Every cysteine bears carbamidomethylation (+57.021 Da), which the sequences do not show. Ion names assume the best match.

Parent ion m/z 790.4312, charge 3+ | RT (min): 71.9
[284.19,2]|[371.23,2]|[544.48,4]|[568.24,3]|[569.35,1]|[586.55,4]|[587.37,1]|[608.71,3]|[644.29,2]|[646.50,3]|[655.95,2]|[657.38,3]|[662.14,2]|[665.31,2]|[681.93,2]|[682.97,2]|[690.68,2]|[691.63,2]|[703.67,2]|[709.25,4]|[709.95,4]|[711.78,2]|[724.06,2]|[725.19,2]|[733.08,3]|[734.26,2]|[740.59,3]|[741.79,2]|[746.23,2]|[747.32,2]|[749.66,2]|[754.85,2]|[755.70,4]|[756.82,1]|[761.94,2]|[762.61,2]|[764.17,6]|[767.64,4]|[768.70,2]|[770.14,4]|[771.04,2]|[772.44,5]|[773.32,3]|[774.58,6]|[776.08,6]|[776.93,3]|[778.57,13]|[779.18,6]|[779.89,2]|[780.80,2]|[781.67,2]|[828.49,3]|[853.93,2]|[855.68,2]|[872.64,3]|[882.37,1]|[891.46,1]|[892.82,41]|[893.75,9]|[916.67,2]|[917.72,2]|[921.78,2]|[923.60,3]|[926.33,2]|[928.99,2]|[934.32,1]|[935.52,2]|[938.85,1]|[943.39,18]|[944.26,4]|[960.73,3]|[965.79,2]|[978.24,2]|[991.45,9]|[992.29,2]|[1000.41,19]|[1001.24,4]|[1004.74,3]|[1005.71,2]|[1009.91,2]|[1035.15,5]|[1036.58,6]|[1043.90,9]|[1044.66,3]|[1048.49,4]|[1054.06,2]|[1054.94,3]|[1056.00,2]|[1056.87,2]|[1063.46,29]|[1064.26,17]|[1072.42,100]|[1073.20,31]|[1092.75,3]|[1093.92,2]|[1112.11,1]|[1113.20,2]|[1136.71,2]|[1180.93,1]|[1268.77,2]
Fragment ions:
b6-H2O: 568.24
b6-H2O+i: 569.35
y6: 646.50
y7: 774.58
y14-H2O(2+) or b8-H2O: 778.57
y16(2+): 892.82
y17(2+): 943.39
y18(2+): 1000.41
y19(2+): 1043.90
y20-H2O(2+) or y20-NH3(2+): 1063.46
y20(2+): 1072.42
ID: [Delta:H(2)C(2)]-SLGSNTPINMIRATLQGLSELK, probability 0.80

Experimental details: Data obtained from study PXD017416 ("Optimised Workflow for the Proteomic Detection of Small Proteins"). Taxonomy: Bacillus subtilis subsp. subtilis str. 168. Sample details: strain: 168 trp+; material: cells (intracellular proteins); extract: Lys-C digest; method: LTQ Orbitrap Elite, CID. MS2 fragmentation method: CID. Fragment masses are of low resolution, good to about 0.5 m/z.